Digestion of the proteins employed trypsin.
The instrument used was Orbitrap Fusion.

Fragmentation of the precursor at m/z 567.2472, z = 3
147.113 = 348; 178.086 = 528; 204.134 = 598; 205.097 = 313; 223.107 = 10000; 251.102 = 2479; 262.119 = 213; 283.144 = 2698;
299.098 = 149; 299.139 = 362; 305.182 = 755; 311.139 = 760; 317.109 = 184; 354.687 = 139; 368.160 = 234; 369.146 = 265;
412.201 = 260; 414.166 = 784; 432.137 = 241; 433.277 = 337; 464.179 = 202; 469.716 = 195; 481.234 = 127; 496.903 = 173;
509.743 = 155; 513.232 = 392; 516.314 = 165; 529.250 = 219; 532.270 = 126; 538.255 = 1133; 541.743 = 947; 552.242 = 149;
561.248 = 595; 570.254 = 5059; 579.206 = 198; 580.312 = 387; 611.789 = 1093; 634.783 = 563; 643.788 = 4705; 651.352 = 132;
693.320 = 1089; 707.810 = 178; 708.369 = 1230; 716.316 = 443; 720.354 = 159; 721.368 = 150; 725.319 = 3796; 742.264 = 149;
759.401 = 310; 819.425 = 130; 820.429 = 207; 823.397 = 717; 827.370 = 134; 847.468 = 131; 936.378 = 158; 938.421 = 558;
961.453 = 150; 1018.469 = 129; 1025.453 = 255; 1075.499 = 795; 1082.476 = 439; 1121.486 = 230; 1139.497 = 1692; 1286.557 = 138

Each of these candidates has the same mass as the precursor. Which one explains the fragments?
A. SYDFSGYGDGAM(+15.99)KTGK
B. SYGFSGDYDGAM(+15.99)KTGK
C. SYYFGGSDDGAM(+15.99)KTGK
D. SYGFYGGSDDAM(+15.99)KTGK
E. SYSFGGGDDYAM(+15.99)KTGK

Candidate C.

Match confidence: 0.99
Fragment assignments:
y1	147.11
y2	204.13
y3	305.18
y4	433.28
y5	580.31
y6	651.35
y7	708.37
y7++	354.69
y8	823.40
y8++	412.20
y9	938.42
y9++	469.72
y10	1025.45
y10++	513.23
y11	1082.48
y11++	541.74
y12	1139.50
y12++	570.25
y13	1286.56
y13++	643.79
y14++	725.32
b2	251.10
b3	414.17
y5-CH4SO	516.31
y8-CH4SO	759.40
y10-CH4SO	961.45
y10-CH4SO++	481.23
y11-CH4SO++	509.74
y12-CH4SO	1075.50
y12-H2O	1121.49
y12-CH4SO++	538.26
y13-CH4SO++	611.79
y13-H2O++	634.78
y14-CH4SO++	693.32
y14-H2O++	716.32
a2	223.11
p-H2O+++	561.25
internal-FG	205.10
internal-FGG	262.12
internal-YF-CO	283.14
internal-YF	311.14
internal-GGSD	317.11
internal-YFG	368.16